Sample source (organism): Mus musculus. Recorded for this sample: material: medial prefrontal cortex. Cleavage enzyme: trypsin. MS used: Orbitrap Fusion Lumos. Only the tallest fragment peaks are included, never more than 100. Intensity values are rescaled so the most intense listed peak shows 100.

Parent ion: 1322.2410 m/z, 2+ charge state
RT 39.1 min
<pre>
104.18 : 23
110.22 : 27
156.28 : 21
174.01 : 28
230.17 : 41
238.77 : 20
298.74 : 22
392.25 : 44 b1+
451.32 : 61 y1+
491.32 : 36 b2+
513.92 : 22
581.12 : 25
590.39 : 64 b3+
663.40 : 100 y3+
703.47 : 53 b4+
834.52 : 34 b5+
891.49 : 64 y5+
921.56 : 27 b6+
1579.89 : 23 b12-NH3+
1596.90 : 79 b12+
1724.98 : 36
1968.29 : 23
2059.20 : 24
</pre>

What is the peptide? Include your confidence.
(tmtpro)-SVVLMSHLGRPDGVPMPDK(tmtpro)
Posterior probability: 0.99

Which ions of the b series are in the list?
b1, b2, b3, b4, b5, b6 and b12.

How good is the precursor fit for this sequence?
Calc. m/z 1322.2339, error +5.3 ppm.

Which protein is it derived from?
Phosphoglycerate kinase 1 (Pgk1, P09411), residues 57 to 75.